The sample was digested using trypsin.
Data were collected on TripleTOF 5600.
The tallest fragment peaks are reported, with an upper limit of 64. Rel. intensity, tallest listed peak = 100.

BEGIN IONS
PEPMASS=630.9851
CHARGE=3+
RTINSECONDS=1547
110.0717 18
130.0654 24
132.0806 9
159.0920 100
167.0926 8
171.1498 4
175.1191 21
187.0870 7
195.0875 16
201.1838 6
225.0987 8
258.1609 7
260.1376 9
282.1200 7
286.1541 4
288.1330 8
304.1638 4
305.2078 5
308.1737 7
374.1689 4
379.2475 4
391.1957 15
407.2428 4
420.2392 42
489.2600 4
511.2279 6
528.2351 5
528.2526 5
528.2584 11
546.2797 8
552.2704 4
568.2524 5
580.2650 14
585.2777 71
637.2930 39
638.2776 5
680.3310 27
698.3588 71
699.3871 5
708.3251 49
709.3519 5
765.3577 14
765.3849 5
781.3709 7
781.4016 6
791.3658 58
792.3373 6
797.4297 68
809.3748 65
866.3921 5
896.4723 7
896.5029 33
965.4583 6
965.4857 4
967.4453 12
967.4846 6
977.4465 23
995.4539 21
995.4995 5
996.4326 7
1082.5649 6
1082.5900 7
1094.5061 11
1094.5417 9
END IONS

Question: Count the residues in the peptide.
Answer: A total of 14 residues.

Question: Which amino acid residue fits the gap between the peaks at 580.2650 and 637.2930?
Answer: The peaks are 57.0280 apart, matching glycine (G) with residue mass 57.0215.

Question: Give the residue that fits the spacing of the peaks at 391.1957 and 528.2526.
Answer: The gap equals 137.0569 and corresponds to histidine (H), which has a residue mass of 137.0589.

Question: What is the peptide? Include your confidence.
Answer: [iTRAQ8plex]-DC[Carbamidomethyl]GATWVVLGHSER
Confidence: 0.99

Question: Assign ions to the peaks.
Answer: 110.0717 (imm H), 159.0920 (imm W), 167.0926 (internal GH-28), 175.1191 (y1), 195.0875 (internal GH), 225.0987 (internal HS), 260.1376 (internal TW-28), 282.1200 (internal GHS), 286.1541 (y2-18), 288.1330 (internal TW), 304.1638 (y2), 308.1737 (internal LGH), 374.1689 (y3-17), 391.1957 (y3), 407.2428 (internal VLGH), 420.2392 (b1), 511.2279 (y4-17), 528.2526 (y4), 552.2704 (a2), 568.2524 (y5-17), 580.2650 (b2), 585.2777 (y5), 637.2930 (b3), 680.3310 (a4), 698.3588 (y6), 708.3251 (b4), 791.3658 (b5-18), 797.4297 (y7), 809.3748 (b5), 896.5029 (y8), 977.4465 (b6-18), 995.4539 (b6), 1082.5649 (y9), 1094.5417 (b7)

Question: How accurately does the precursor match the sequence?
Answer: Referenced to the computed m/z of 630.9860, the error is -1.4 ppm.